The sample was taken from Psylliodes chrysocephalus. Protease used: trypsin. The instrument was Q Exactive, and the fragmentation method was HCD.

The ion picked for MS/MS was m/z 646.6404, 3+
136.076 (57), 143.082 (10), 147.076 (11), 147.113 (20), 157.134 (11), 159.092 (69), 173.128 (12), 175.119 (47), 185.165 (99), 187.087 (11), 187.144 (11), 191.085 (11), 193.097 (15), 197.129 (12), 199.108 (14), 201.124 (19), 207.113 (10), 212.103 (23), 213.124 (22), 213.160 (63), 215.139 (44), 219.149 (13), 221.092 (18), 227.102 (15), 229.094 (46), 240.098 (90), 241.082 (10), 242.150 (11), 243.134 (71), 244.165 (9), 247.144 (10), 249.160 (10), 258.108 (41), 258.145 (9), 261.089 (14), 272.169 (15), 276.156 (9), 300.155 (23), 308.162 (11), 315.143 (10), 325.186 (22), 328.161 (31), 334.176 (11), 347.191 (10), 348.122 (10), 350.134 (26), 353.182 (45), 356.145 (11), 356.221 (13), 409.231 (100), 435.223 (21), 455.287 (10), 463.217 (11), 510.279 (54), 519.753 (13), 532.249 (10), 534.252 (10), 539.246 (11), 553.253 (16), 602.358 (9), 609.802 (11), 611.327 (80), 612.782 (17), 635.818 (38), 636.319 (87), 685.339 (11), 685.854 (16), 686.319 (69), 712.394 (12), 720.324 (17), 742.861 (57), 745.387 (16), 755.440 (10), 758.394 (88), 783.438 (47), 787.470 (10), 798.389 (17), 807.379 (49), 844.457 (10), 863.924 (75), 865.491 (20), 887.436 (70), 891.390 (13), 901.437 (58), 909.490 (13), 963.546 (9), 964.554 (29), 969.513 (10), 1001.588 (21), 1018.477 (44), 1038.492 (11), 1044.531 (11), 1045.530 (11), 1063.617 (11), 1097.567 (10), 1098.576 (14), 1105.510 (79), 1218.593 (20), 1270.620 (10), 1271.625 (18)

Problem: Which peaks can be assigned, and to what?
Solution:
  409.231 y3
  240.098 b2-H2O
  758.394 y6
  611.327 y5
  1105.510 y9
  887.436 y7
  136.076 Y immonium
  510.279 y4
  175.119 y1
  353.182 b3-H2O
  1018.477 y8
  258.108 b2
  350.134 internal-EGY
  300.155 internal-LEG
  1218.593 y10
  720.324 b6
  463.217 internal-LEGY
  539.246 b5-H2O
  609.802 y10²⁺
  334.176 internal-GYL
  348.122 internal-SME
  241.082 b2-NH3

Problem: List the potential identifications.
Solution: EQLEGYLSMEFTTPHR
Estimated confidence: near certain